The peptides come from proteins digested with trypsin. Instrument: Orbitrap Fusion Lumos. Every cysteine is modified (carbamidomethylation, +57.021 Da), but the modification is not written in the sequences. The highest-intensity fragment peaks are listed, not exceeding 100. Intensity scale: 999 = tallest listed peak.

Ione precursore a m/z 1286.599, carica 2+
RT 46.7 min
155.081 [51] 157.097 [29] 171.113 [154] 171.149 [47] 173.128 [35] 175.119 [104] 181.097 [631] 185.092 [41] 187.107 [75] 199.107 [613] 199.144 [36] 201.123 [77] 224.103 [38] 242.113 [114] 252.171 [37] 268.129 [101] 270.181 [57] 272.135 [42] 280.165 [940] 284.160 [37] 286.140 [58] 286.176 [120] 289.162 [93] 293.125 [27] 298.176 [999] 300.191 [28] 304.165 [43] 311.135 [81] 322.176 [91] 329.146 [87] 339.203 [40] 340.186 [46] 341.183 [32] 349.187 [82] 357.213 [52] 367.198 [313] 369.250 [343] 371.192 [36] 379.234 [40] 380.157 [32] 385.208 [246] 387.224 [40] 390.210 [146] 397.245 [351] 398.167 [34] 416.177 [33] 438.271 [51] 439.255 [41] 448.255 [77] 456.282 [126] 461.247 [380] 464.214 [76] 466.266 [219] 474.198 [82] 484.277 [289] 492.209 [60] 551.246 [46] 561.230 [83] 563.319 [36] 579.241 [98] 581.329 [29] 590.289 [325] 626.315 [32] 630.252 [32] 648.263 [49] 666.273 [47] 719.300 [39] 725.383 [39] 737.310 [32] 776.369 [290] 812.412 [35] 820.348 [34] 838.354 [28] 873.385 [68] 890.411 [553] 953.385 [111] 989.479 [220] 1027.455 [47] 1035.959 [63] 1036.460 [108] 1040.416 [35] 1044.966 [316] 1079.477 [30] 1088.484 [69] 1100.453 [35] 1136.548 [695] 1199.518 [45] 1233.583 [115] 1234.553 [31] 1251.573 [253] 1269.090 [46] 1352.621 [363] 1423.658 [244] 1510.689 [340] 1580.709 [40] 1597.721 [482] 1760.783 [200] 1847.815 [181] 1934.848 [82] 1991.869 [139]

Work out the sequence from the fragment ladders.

Since the precursor at m/z 1286.599 has charge 2+, its neutral mass is 2571.183 Da.

y ions read from the C-terminal end; the starting point is water plus a proton (19.018):
y1 175.119: +156.101 = R
y2 289.162: +114.043 = N
y3 390.210: +101.048 = T
y4 461.247: +71.037 = A
y5 590.289: +129.042 = E
y6 776.369: +186.080 = W
y7 890.411: +114.042 = N
y8 989.479: +99.068 = V
y9 1136.548: +147.069 = F
y10 1251.573: +115.025 = D
y11 1352.621: +101.048 = T
y12 1423.658: +71.037 = A
y13 1510.689: +87.031 = S
y14 1597.721: +87.032 = S
y15 1760.783: +163.062 = Y
y16 1847.815: +87.032 = S
y17 1934.848: +87.033 = S
y18 1991.869: +57.021 = G
Step from the last y ion to MH+: 580.32 = an unresolved gap

From a start of one proton (1.007), the b ions read from the N-terminal end:
b2 199.107: +198.100 = possibly P + T
b3 298.176: +99.069 = V
b4 397.245: +99.069 = V
b5 484.277: +87.032 = S
b6 581.329: +97.052 = P
b8 725.383: +144.054 = possibly G + S
b9 812.412: +87.029 = S

Putting the steps together: {198.100}VVSPGSSYSSATDFVNWEATNR. This is not a full sequence.

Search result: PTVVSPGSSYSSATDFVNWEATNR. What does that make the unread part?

198.100: PT, 198.100 by calculation
Total: 2571.188 Da calculated, 2571.183 Da from the precursor.

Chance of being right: 0.98
Explained peaks:
155.081 → internal PG
157.097 → internal SP-CO
171.113 → a2
171.149 → internal VV-CO
173.128 → internal TV-CO
175.119 → y1
181.097 → b2-H2O
185.092 → internal SP
187.107 → internal VS
199.107 → b2
199.144 → internal VV
201.123 → internal TV
224.103 → internal SPG-H2O
242.113 → internal SPG
270.181 → a3
272.135 → y2-NH3
280.165 → b3-H2O
284.160 → internal VSP
286.176 → internal VVS
289.162 → y2
298.176 → b3
300.191 → internal TVV
329.146 → internal SPGS
341.183 → internal VSPG
369.250 → a4
379.234 → b4-H2O
387.224 → internal TVVS
390.210 → y3
397.245 → b4
416.177 → internal EATN
456.282 → a5
461.247 → y4
466.266 → b5-H2O
484.277 → b5
492.209 → internal PGSSY
563.319 → b6-H2O
579.241 → internal PGSSYS
581.329 → b6
590.289 → y5
725.383 → b8
776.369 → y6
812.412 → b9
873.385 → y7-NH3
890.411 → y7
989.479 → y8
1035.959 → y19-H2O^2+
1036.460 → y19-NH3^2+
1044.966 → y19^2+
1079.477 → y20-H2O^2+
1088.484 → y20^2+
1136.548 → y9
1234.553 → y10-NH3
1251.573 → y10
1352.621 → y11
1423.658 → y12
1510.689 → y13
1580.709 → y14-NH3
1597.721 → y14
1760.783 → y15
1847.815 → y16
1934.848 → y17
1991.869 → y18